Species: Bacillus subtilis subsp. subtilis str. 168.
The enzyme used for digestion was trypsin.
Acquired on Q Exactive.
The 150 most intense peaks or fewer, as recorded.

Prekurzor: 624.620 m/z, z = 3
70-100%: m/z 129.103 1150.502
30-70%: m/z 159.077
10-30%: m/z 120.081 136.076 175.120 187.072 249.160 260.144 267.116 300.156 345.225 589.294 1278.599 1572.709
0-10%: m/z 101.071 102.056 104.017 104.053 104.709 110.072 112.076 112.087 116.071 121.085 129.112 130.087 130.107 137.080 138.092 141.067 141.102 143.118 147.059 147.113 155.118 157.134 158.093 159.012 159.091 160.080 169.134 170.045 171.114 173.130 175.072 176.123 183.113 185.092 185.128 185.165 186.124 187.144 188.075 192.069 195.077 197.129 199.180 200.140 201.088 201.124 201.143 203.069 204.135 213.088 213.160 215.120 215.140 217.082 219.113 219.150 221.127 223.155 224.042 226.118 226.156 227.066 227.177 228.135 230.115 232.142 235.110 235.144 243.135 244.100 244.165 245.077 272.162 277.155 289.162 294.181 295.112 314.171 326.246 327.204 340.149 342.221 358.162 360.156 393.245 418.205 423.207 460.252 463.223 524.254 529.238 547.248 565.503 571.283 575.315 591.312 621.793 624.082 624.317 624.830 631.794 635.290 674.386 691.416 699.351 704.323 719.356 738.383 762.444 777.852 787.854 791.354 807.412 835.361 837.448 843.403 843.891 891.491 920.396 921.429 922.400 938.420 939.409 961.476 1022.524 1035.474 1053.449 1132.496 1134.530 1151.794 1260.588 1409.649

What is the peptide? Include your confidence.
DAIYMKPDFSDEDGIR
ID confidence: 0.99

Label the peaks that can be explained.
102.056,Imm-E
104.053,Imm-M
112.087,Imm-R-NH3
120.081,Imm-F
121.085,Imm-F iso1
129.112,Imm-R
136.076,Imm-Y
137.080,Imm-Y iso1
143.118,internal GI-CO
157.134,internal AI-CO
158.093,y1-NH3
159.077,a2
160.080,a2 iso1
171.114,internal GI
175.072,internal SD-CO
175.120,y1
176.123,y1 iso1
185.092,internal PD-CO
185.128,internal AI
187.072,b2
188.075,b2 iso1
203.069,internal SD
213.088,internal PD
217.082,internal DE-CO
226.156,internal KP
227.066,internal DE-H2O
235.110,internal FS
245.077,internal DE
249.160,internal IY-CO
260.144,internal MK
267.116,internal YM-CO
272.162,a3
277.155,internal IY
295.112,internal YM
300.156,b3
345.225,y3
360.156,internal PDF
423.207,internal YMK
460.252,y4
463.223,b4
571.283,y5-H2O
589.294,y5
704.323,y6
777.852,y13-H2O²⁺
791.354,y7
843.403,y14²⁺
938.420,y8
1053.449,y9
1132.496,y10-H2O
1150.502,y10
1260.588,y11-H2O
1278.599,y11
1409.649,y12
1572.709,y13